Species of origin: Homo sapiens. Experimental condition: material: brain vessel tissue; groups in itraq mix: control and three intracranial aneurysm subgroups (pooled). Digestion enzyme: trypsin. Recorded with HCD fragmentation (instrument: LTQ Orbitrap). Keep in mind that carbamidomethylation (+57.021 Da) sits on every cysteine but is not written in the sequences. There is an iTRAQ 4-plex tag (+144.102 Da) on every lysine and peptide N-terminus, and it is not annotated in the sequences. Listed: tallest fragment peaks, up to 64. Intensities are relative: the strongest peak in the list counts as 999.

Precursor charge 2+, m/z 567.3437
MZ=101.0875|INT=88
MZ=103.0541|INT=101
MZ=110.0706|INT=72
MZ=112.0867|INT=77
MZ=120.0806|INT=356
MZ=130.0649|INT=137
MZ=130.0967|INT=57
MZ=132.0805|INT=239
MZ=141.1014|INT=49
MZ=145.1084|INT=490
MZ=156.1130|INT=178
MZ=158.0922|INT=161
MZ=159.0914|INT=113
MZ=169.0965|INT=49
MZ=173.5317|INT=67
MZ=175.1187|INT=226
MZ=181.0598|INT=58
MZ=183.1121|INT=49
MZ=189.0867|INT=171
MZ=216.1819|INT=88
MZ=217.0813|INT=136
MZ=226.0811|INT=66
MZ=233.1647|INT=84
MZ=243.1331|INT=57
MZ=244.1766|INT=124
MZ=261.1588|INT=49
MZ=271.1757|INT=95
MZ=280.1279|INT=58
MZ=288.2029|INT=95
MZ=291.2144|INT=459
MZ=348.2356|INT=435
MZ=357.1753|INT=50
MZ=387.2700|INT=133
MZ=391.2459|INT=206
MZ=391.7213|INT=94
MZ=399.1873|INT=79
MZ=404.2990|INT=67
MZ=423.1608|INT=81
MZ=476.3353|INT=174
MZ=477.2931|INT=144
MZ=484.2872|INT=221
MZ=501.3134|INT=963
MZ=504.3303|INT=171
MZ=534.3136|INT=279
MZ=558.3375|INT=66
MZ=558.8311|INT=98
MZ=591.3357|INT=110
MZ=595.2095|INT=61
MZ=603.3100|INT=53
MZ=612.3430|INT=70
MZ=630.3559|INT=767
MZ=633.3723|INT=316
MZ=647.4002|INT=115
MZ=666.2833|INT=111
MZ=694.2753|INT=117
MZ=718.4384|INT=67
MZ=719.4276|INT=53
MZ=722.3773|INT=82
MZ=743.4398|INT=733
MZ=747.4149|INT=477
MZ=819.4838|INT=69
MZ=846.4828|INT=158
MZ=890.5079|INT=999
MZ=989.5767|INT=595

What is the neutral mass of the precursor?
Using (m/z − 1.00728) × 2, the mass is 1132.673 Da.

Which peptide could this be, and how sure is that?
VFLENVIR [confident, 99%]

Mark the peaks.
{"112.0867": "immonium R-NH3", "120.0806": "immonium F", "145.1084": "cleaved tag", "158.0922": "y1-NH3", "175.1187": "y1", "216.1819": "a1", "233.1647": "int(FL-CO)", "243.1331": "int(LE)", "244.1766": "b1", "261.1588": "int(FL)", "271.1757": "y2-NH3", "288.2029": "y2", "357.1753": "int(LEN)", "387.2700": "y3", "391.2459": "b2", "476.3353": "a3", "484.2872": "y4-NH3", "501.3134": "y4", "504.3303": "b3", "558.3375": "parent-H2O^2", "558.8311": "parent-NH3^2", "612.3430": "y5-H2O", "630.3559": "y5", "633.3723": "b4", "743.4398": "y6", "747.4149": "b5", "846.4828": "b6", "890.5079": "y7"}

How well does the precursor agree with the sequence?
With a calculated m/z of 567.3436, the error comes to +0.2 ppm.